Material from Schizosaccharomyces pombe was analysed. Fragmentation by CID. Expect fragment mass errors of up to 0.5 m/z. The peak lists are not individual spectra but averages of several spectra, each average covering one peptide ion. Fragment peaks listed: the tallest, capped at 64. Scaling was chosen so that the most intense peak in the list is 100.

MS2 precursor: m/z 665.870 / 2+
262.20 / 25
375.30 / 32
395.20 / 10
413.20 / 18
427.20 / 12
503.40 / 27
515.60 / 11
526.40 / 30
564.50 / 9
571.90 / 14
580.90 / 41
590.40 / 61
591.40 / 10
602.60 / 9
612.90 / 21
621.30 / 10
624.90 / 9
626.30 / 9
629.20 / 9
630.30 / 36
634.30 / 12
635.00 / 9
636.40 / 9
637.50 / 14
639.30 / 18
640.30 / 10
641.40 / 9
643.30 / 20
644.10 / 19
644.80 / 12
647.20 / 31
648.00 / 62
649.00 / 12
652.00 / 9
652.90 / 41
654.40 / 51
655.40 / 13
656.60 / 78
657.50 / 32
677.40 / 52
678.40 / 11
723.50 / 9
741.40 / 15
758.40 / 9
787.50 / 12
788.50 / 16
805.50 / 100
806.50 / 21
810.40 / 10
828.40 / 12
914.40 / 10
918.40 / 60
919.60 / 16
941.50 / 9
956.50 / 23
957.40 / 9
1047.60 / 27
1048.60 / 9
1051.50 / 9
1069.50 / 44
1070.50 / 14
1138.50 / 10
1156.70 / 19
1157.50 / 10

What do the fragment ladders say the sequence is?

The precursor appears at m/z 665.870 with charge 2+; its neutral mass is 1329.725 Da.

y series from the C-terminal end, starting value H2O + H+ (19.018):
y2 262.20: +243.18 = a gap, perhaps D + K/Q, or E + N, or G + W, or R + S
y3 375.30: +113.10 = L/I
y4 503.40: +128.10 = K/Q
y5 590.40: +87.00 = S
y6 677.40: +87.00 = S
y7 805.50: +128.10 = K/Q
y8 918.40: +112.90 = L/I
y9 1047.60: +129.20 = E
The gap from the last y ion to the whole peptide (MH+) is 283.13, which corresponds to a gap, perhaps P + W

Here is the b series, read from the N-terminus and starting from a proton (1.007):
b ion 413.20: +412.19 = an unread stretch
b ion 526.40: +113.20 = L/I
b ion 654.40: +128.00 = K/Q
b ion 741.40: +87.00 = S
b ion 828.40: +87.00 = S
b ion 956.50: +128.10 = K/Q
b ion 1069.50: +113.00 = L/I
b ion 1156.70: +87.20 = S
From the final b ion to the whole peptide (MH+ minus water): 156.02 = R

Combined: (283.13 Da)EL(K/Q)SS(K/Q)LSR. These steps give only the mass of each gap. Read L as L or I.

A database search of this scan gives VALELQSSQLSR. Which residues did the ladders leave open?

Gap 283.13 -> VAL (283.190)
The peptide's calculated mass is 1329.725 Da.

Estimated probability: 0.99
Fragment annotation: {"y2": 262.20, "y3": 375.30, "b4-H2O": 395.20, "b4": 413.20, "y4": 503.40, "b5": 526.40, "y10²⁺": 580.90, "y5": 590.40, "y5+i": 591.40, "b6-H2O": 636.40, "b6-NH3": 637.50, "b6": 654.40, "b6+i": 655.40, "p-H2O²⁺": 656.60, "y6": 677.40, "y6+i": 678.40, "b7-H2O": 723.50, "b7": 741.40, "y7-H2O": 787.50, "y7": 805.50, "y7+i": 806.50, "b8-H2O": 810.40, "b8": 828.40, "y8": 918.40, "y8+i": 919.60, "b9": 956.50, "b9+i": 957.40, "y9": 1047.60, "y9+i": 1048.60, "b10": 1069.50, "b10+i": 1070.50, "b11": 1156.70, "b11+i": 1157.50}